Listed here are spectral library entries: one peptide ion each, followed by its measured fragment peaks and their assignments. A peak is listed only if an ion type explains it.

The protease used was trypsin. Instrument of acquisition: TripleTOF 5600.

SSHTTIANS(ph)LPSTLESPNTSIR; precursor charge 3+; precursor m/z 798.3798
110.070 (0.14) "Imm-H"
175.120 (0.07) "y(1)"
186.087 (0.07) "int AN"
496.217 (0.14) "b(5)-H2O"
514.231 (0.14) "b(5)"
627.306 (0.22) "b(6)"
651.335 (0.32) "y(12)++"
680.289 (0.11) "b(13)-H2O++"
687.378 (0.21) "y(6)"
698.336 (0.21) "b(7)"
761.385 (0.18) "b(15)-H3PO4++"
774.416 (0.99) "y(7)"
881.405 (0.25) "b(9)-H3PO4"
903.449 (1.00) "y(8)"
994.482 (0.52) "b(10)-H3PO4"
1016.549 (0.22) "y(9)"
1117.566 (0.14) "y(10)"
1204.611 (0.25) "y(11)"
1284.645 (0.07) "y(12)-NH3"
1301.672 (0.21) "y(12)"
2393.127 (0.85) "p"
Certainty: 98%

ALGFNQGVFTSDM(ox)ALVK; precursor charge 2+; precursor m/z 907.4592
120.081 (0.14) "Imm-F"
671.325 (0.25) "b(7)-NH3"
779.399 (0.42) "y(7)"
880.442 (0.49) "y(8)"
898.461 (0.35) "p-H2O++"
1027.502 (1.00) "y(9)"
1126.568 (0.70) "y(10)"
1183.617 (0.77) "y(11)"
1311.657 (0.42) "y(12)"
1425.718 (0.35) "y(13)"
1667.827 (0.21) "b(16)"
Certainty: 99%